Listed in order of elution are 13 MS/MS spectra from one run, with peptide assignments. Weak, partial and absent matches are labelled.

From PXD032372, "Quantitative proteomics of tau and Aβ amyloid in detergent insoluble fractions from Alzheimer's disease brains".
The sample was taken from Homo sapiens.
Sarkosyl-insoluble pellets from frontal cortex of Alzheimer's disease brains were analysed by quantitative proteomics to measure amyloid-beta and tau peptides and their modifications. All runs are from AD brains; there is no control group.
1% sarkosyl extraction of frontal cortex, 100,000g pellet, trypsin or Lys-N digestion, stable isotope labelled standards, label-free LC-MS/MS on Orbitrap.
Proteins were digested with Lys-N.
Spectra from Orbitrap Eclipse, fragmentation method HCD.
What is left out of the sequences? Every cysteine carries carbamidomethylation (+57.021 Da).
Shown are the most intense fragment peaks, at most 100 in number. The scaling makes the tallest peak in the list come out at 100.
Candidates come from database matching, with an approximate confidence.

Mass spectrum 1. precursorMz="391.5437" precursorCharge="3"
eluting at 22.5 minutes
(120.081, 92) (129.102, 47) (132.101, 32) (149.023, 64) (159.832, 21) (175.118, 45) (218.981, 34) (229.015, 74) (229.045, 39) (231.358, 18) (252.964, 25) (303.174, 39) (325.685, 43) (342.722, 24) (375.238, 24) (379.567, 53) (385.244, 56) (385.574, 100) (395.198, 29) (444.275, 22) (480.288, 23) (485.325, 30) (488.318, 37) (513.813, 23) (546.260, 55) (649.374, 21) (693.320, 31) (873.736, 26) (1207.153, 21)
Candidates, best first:
1. KTHIFGADGAR, probability 0.90
Chemical formula: C51H81N17O15
Mass error: -0.5 ppm
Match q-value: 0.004
Species: Homo sapiens
Precursor neutral mass: 1171.609 Da
Ions assigned: 175.118 -> y1, 303.174 -> y3, 546.260 -> y6, 693.320 -> y7, 480.288 -> b4, 395.198 -> y8-NH3++, 120.081 -> immonium F

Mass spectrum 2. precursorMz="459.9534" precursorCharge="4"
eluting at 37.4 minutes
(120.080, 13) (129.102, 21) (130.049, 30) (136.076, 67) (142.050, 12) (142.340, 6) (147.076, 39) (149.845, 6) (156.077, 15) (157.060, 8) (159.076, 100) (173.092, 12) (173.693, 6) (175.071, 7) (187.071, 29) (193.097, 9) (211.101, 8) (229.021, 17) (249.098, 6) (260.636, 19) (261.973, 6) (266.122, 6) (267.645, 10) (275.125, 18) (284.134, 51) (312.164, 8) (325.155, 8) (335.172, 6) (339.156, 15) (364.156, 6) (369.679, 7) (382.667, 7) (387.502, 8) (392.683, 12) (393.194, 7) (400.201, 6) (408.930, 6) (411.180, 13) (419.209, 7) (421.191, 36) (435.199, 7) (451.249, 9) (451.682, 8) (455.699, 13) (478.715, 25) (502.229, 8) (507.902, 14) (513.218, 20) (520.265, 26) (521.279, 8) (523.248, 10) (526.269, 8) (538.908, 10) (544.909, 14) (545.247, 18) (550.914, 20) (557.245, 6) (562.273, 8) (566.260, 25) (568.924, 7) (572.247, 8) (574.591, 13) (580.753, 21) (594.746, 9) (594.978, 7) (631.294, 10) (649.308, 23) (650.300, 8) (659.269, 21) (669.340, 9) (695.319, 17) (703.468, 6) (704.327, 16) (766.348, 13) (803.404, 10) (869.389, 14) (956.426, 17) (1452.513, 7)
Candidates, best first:
1. KSWEDNQQGDEALDTT, probability 0.60
Precursor neutral mass: 1835.784 Da
Ions assigned: 520.265 -> y5, 649.308 -> y6, 594.746 -> b10++, 659.269 -> b11++, 631.294 -> y6-H2O, 193.097 -> b3-NH3++, 455.699 -> prec-NH3++++

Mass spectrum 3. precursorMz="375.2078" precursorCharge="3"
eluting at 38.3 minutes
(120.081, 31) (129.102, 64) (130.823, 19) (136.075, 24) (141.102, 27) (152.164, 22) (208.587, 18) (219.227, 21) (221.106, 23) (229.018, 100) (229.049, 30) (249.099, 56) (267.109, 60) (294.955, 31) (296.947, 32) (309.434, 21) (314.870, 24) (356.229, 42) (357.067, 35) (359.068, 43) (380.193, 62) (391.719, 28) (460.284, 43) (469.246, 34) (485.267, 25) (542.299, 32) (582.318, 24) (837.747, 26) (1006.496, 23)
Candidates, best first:
1. KINEGLEHLA, probability 0.90
Chemical formula: C49H82N14O16
Mass error: -1.6 ppm
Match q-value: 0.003
Species: Homo sapiens
Precursor neutral mass: 1122.602 Da
Ions assigned: 469.246 -> y4, 582.318 -> y5, 356.229 -> b3, 485.267 -> b4, 542.299 -> b5

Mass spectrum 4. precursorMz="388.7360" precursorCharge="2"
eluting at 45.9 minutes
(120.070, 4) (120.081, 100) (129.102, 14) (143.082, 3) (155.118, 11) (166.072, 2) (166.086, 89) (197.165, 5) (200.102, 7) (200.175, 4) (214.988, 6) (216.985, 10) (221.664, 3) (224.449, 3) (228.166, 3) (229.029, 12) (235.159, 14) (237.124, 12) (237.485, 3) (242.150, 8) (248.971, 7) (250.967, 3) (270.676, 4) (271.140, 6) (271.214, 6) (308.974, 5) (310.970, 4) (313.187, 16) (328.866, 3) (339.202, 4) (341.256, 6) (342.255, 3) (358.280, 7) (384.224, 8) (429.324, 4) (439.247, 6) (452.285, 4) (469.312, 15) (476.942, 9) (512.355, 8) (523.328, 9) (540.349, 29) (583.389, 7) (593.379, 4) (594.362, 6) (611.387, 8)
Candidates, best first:
1. KVLQAAF, probability 0.85
Chemical formula: C37H61N9O9
Mass error: -2.3 ppm
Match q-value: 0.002
Species: Homo sapiens
Precursor neutral mass: 775.457 Da
Ions assigned: 166.086 -> y1, 237.124 -> y2, 228.166 -> b2, 341.256 -> b3, 469.312 -> b4, 235.159 -> b4++, 540.349 -> b5, 270.676 -> b5++, 611.387 -> b6, 452.285 -> b4-NH3, 523.328 -> b5-NH3, 593.379 -> b6-H2O, 594.362 -> b6-NH3, 200.175 -> a2, 512.355 -> a5, 583.389 -> a6, 143.082 -> internal AA, 200.102 -> internal QA, 242.150 -> internal LQ, 271.140 -> internal QAA, 313.187 -> internal LQA, 384.224 -> internal LQAA, 120.081 -> immonium F

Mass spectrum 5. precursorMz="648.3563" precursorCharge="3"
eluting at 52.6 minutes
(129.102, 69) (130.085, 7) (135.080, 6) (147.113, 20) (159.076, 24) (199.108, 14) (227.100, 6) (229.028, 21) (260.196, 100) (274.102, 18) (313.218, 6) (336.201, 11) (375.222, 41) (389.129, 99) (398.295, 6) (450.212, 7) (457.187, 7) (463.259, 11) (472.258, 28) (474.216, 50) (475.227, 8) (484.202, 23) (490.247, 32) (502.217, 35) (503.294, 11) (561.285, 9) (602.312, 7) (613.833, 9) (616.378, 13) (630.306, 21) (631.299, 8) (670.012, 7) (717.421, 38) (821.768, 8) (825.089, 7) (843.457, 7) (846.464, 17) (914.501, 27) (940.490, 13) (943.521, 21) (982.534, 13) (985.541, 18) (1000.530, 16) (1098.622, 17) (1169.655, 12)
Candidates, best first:
1. KLRLESEGSPETLTNLR, probability 0.90
Chemical formula: C82H143N25O29
Mass error: -0.7 ppm
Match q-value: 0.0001
Species: Homo sapiens
Precursor neutral mass: 1942.047 Da
Ions assigned: 503.294 -> y4, 616.378 -> y5, 717.421 -> y6, 846.464 -> y7, 943.521 -> y8, 472.258 -> y8++, 398.295 -> b3, 1000.530 -> b9, 613.833 -> b11++, 463.259 -> y8-H2O++, 982.534 -> b9-H2O

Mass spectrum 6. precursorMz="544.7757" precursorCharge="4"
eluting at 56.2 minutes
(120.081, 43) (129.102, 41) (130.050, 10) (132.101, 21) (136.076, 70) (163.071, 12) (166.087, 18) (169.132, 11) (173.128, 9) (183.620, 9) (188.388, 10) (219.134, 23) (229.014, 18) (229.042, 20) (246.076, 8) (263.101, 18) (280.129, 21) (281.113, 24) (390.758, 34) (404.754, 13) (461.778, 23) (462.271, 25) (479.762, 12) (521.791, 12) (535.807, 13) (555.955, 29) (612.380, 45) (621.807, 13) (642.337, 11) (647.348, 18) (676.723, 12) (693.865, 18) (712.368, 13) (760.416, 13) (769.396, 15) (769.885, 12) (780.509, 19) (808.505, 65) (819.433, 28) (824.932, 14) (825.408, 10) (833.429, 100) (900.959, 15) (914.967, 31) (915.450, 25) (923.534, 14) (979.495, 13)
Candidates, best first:
1. KEEERPQIRGAELEYESL, probability 0.90
Chemical formula: C93H150N26O34
Mass error: -3.2 ppm
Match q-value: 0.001
Species: Homo sapiens
Precursor neutral mass: 2175.074 Da
Ions assigned: 132.101 -> y1, 219.134 -> y2, 769.396 -> b6, 712.368 -> b12++, 833.429 -> b14++, 555.955 -> b14+++, 914.967 -> b15++, 979.495 -> b16++, 824.932 -> b14-NH3++, 136.076 -> immonium Y

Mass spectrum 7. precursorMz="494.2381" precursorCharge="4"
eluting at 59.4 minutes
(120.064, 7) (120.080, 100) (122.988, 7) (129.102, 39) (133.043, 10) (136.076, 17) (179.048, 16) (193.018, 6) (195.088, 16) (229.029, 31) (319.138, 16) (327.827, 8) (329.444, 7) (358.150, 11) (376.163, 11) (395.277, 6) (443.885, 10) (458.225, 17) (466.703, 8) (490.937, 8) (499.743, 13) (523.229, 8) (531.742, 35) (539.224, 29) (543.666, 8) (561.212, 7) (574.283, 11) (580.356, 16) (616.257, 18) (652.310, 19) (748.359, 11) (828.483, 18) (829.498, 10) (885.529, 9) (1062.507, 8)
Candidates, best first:
1. KTKPSDEEM[Oxidation]LFIYGHY, probability 0.90
Chemical formula: C90H132N20O28S
Mass error: -0.4 ppm
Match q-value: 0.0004
Species: Homo sapiens
Precursor neutral mass: 1972.923 Da
Ions assigned: 319.138 -> y2, 376.163 -> y3, 539.224 -> y4, 652.310 -> y5, 458.225 -> b8++, 531.742 -> b9++, 358.150 -> y3-H2O, 523.229 -> b9-NH3++, 195.088 -> internal GH, 120.080 -> immonium F, 136.076 -> immonium Y

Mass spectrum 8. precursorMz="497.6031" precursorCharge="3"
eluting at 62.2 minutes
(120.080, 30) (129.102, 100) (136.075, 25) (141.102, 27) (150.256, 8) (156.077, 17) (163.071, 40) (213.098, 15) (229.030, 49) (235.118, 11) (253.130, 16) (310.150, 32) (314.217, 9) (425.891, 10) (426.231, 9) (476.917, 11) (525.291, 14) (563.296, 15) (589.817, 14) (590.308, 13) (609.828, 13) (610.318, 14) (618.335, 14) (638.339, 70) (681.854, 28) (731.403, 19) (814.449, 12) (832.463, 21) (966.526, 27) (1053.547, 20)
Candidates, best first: none found
Precursor neutral mass: 1489.787 Da

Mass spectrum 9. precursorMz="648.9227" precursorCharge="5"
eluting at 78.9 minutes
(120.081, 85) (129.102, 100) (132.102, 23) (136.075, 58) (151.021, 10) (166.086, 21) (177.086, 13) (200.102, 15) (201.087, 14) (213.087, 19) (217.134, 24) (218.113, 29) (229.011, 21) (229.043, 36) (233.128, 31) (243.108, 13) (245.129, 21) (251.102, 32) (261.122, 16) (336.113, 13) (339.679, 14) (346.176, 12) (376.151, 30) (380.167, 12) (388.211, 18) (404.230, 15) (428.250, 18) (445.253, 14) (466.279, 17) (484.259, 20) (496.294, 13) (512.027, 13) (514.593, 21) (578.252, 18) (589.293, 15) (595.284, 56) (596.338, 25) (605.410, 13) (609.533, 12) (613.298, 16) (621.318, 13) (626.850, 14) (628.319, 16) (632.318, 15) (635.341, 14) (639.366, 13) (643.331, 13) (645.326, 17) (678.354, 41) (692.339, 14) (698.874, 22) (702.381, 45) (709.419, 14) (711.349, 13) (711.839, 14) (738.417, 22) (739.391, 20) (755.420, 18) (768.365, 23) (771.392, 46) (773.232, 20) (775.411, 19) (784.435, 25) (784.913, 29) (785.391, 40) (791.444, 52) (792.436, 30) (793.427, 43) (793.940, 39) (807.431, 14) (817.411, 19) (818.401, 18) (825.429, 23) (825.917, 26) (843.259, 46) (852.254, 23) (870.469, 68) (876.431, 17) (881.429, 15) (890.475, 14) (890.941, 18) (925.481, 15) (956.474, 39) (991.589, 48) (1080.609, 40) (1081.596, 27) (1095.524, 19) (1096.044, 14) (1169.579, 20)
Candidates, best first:
1. KHSLPDLPYDYGALEPHINAQIM[Oxidation]QLHHS, probability 0.90
Chemical formula: C145H218N40O43S
Mass error: -1.6 ppm
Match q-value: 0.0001
Species: Homo sapiens
Precursor neutral mass: 3239.577 Da
Ions assigned: 243.108 -> y2, 380.167 -> y3, 621.318 -> y5, 881.429 -> y7, 771.392 -> y13++, 514.593 -> y13+++, 956.474 -> y17++, 692.339 -> y18+++, 1095.524 -> y19++, 466.279 -> b4, 678.354 -> b6, 339.679 -> b6++, 791.444 -> b7, 645.326 -> b17+++, 739.391 -> y13-CH4SO++, 870.469 -> b8-H2O, 376.151 -> internal PYD, 388.211 -> internal LHH, 136.075 -> immonium Y

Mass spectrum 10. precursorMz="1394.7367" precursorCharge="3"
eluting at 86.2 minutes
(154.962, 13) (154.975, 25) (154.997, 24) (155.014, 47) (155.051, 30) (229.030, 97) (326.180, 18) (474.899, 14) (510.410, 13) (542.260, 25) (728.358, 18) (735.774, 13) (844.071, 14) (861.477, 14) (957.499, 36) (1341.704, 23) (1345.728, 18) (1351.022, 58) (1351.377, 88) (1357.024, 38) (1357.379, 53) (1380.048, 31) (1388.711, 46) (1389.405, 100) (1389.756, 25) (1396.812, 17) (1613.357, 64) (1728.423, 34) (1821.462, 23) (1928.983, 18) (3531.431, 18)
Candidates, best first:
1. KLLEGEENRITIPVQTFSNLQIRETSLDTKSVSEGHL, probability 0.60
Precursor neutral mass: 4181.188 Da
Ions assigned: 326.180 -> y3, 542.260 -> y5, 728.358 -> y7, 957.499 -> y9, 1821.462 -> y32++, 1613.357 -> b28++, 1928.983 -> b34++, 1388.711 -> prec-H2O+++

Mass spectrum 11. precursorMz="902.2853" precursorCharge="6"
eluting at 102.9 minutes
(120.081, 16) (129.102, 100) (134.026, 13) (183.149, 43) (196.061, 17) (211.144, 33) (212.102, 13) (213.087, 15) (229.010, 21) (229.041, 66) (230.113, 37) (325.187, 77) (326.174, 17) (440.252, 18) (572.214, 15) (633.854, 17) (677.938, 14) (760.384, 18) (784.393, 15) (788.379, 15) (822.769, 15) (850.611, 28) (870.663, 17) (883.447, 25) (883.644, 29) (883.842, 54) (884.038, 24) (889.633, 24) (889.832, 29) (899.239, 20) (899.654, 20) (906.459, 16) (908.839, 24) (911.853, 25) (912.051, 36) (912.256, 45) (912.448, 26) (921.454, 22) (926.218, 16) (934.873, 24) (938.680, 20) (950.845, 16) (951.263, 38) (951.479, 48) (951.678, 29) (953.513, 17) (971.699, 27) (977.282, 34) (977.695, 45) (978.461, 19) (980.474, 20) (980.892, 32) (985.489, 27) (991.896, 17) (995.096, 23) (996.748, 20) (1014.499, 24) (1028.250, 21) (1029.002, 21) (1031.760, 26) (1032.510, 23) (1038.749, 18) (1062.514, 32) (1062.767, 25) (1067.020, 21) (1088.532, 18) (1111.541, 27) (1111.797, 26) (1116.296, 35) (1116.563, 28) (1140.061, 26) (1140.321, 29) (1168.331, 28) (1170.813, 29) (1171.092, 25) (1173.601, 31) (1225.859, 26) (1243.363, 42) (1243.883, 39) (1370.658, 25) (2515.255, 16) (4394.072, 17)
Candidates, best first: not identified
Precursor neutral mass: 5407.668 Da

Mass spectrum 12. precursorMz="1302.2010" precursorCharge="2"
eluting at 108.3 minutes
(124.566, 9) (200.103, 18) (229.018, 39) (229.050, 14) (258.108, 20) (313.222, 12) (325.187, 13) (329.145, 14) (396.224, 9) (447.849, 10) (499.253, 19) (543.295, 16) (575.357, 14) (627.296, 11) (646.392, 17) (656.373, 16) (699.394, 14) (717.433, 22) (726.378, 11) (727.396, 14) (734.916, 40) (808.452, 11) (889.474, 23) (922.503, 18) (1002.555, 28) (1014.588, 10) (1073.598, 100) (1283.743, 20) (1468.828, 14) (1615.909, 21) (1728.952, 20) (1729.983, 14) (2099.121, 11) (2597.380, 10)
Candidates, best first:
1. KLAYVAAGDLAPINAFIGGLAAQEVM, probability 0.90
Chemical formula: C119H191N29O34S
Mass error: +1.7 ppm
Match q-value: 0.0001
Species: Homo sapiens
Precursor neutral mass: 2602.387 Da
Ions assigned: 313.222 -> b3, 575.357 -> b5, 646.392 -> b6, 717.433 -> b7, 889.474 -> b9, 1002.555 -> b10, 1073.598 -> b11, 1283.743 -> b13, 699.394 -> b14++, 1468.828 -> b15, 734.916 -> b15++, 1615.909 -> b16, 808.452 -> b16++, 1728.952 -> b17, 200.103 -> internal AQ, 258.108 -> internal QE, 325.187 -> internal PIN, 329.145 -> internal AQE, 396.224 -> internal APIN, 543.295 -> internal PINAF

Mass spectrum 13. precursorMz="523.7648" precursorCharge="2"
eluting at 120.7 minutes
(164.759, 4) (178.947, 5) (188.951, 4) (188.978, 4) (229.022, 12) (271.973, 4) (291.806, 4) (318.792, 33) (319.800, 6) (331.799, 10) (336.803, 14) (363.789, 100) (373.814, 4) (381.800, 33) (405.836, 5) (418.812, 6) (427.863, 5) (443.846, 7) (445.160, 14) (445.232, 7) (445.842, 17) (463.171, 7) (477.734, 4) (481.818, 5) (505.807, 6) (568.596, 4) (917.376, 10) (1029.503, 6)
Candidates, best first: unassigned
Precursor neutral mass: 1045.515 Da